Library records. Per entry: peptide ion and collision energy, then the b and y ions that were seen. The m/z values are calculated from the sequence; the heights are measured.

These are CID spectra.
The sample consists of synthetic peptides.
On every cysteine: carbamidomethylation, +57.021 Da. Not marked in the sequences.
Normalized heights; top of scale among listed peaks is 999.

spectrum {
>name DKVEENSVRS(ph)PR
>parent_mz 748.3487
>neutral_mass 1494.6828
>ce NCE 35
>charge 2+
Peak m/z;Abundance;label
272.172;200;y2
439.170;30;y3
512.732;10;y8(2+)
529.267;10;b9(2+)
595.271;60;y4
612.766;20;b10(2+)
626.788;60;y10(2+)
661.293;10;b11(2+)
690.835;999;y11(2+)
694.340;70;y5
781.372;20;y6
802.358;20;b7
895.415;30;y7
901.426;10;b8
1024.457;20;y8
1057.527;60;b9
1153.500;10;y9
1224.526;50;b10
1380.663;20;y11
}

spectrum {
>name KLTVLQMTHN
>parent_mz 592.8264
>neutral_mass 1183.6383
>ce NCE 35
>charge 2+
Peak m/z;Abundance;label
242.186;132;b2
270.120;176;y2
315.637;15;y5(2+)
342.226;29;b6(2+)
343.234;59;b3
371.167;132;y3
372.179;29;y6(2+)
407.746;29;b7(2+)
421.713;29;y7(2+)
442.302;176;b4
458.270;44;b8(2+)
472.237;103;y8(2+)
502.208;367;y4
526.800;999;b9(2+)
528.779;118;y9(2+)
555.386;602;b5
630.266;206;y5
683.445;176;b6
743.350;543;y6
814.486;176;b7
842.419;206;y7
915.533;309;b8
943.467;911;y8
1052.592;118;b9
1056.551;441;y9
}

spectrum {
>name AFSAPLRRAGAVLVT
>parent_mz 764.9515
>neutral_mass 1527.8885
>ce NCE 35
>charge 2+
Peak m/z;Abundance;label
306.145;30;b3
332.218;80;y3
450.264;30;b8(2+)
471.796;20;y9(2+)
485.783;20;b9(2+)
502.324;20;y5
514.293;40;b10(2+)
549.812;50;b11(2+)
559.345;10;y6
576.864;150;y11(2+)
599.346;180;b12(2+)
612.383;90;y12(2+)
655.899;709;y13(2+)
705.422;999;b14(2+)
729.433;30;y14(2+)
743.420;340;b7
786.483;80;y8
899.521;40;b8
942.584;10;y9
1027.580;120;b10
1152.721;50;y11
1197.685;70;b12
1310.769;10;b13
}

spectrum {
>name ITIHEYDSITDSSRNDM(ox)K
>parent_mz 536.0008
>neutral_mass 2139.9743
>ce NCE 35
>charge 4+
Peak m/z;Abundance;label
215.139;80;b2
227.111;20;y5(3+)
294.148;160;y2
297.666;20;b5(2+)
340.163;10;y5(2+)
357.157;60;y9(3+)
379.198;30;b6(2+)
394.852;60;y10(3+)
409.175;20;y3
423.863;40;y11(3+)
427.195;230;y7(2+)
436.711;150;b7(2+)
462.205;40;y12(3+)
465.282;50;b4
480.227;140;b8(2+)
484.709;140;y8(2+)
516.560;40;y13(3+)
523.218;130;y4
559.574;30;y14(3+)
578.276;30;b15(3+)
587.293;40;b10(2+)
591.775;130;y10(2+)
605.260;120;y15(3+)
616.618;30;b16(3+)
635.291;290;y11(2+)
642.955;999;y16(3+)
644.806;40;b11(2+)
665.630;100;b17(3+)
676.637;679;y17(3+)
679.319;10;y5
688.322;10;b12(2+)
692.804;150;y12(2+)
731.838;50;b13(2+)
757.388;30;b6
774.336;30;y13(2+)
809.889;10;b14(2+)
838.857;20;y14(2+)
872.415;40;b7
907.386;20;y15(2+)
924.424;20;b16(2+)
959.447;100;b8
1072.531;10;b9
}

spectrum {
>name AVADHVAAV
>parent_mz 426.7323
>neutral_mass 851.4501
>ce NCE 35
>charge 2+
Peak m/z;Abundance;label
171.113;270;b2
189.123;270;y2
242.150;30;b3
260.160;30;y3
332.674;30;b7(2+)
341.680;40;y7(2+)
359.229;40;y4
368.193;280;b8(2+)
391.214;30;y8(2+)
494.236;40;b5
593.304;70;b6
611.315;60;y6
664.341;619;b7
682.352;979;y7
735.378;999;b8
}